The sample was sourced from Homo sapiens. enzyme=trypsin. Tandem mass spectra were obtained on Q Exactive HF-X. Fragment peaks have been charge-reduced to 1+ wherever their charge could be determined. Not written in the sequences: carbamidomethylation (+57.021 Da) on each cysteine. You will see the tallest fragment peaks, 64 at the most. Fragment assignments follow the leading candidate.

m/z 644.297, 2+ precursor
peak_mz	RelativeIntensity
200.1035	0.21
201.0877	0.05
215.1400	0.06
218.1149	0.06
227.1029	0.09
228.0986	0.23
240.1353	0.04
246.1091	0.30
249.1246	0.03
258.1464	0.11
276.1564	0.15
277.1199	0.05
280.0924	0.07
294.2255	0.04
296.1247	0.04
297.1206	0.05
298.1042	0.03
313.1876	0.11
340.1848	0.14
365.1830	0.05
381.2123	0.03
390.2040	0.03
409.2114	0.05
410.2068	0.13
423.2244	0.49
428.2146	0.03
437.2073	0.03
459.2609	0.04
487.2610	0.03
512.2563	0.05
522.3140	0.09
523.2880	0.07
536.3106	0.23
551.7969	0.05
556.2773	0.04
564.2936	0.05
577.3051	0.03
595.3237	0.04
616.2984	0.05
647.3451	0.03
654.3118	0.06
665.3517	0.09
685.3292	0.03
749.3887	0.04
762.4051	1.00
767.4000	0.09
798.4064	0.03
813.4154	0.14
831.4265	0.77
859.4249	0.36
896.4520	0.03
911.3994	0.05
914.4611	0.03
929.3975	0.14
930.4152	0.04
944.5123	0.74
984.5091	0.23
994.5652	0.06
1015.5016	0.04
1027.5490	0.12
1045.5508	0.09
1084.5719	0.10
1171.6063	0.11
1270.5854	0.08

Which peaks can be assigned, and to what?
y2: 276.1564
y3: 423.2244
y4: 536.3106
y5: 665.3517
y6: 762.4051
y7: 929.3975
b3: 246.1091
y2-H2O: 258.1464
y5-H2O: 647.3451
y7-H3PO4: 831.4265
y7-H2O: 911.3994
y8-H3PO4: 944.5123
y9-H3PO4: 1045.5508
y9-H3PO4^2+: 523.2880
y10-H3PO4^2+: 551.7969
b3-H2O: 228.0986
b5-H3PO4: 428.2146
b7-H3PO4: 654.3118
b8-H3PO4: 767.4000
b9-H3PO4: 914.4611
a3: 218.1149
internal TL: 215.1400
internal PE: 227.1029
internal FE-CO: 249.1246
internal FE: 277.1199
internal PEI: 340.1848
internal EIF: 390.2040
internal PEIFE: 616.2984

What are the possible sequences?
SGTLS[+79.9663]PEIFEK
How sure: almost certain

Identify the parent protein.
DNA polymerase zeta catalytic subunit (REV3L, O60673), residues 1720 to 1730.

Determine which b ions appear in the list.
b3.